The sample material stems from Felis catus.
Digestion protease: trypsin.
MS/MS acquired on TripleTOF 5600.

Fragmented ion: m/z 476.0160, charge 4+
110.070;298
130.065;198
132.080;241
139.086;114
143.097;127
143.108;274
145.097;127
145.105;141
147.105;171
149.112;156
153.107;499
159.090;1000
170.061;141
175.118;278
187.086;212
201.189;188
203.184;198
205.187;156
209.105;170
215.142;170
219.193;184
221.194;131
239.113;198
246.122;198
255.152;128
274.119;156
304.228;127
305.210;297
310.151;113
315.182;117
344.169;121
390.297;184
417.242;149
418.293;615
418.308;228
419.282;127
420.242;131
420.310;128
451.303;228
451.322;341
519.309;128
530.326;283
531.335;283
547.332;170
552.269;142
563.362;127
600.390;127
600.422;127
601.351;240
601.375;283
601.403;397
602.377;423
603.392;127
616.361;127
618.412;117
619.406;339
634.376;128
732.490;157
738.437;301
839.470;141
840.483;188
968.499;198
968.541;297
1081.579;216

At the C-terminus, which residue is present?
The residue is arginine (R).

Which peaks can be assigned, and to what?
175.118 y1, 417.242 y3, 530.326 y4, 601.375 y5, 738.437 y6, 839.470 y7, 420.242 y7++, 968.499 y8, 1081.579 y9, 418.293 b1, 547.332 b2, 634.376 b3, 616.361 b3-H2O, 390.297 a1, 310.151 int THA, 110.070 imm(H), 159.090 imm(W), 305.210 intact tag

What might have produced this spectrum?
(+304.21)-IESWLETHALLER
Certainty: almost certain

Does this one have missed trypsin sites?
None were missed.

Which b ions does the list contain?
b1, b2 and b3.

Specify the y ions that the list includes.
y1, y3, y4, y5, y6, y7, y8 and y9.

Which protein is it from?
UBC core domain-containing protein (UBE2O, A0ABI7XMN2), residues 1120 to 1132.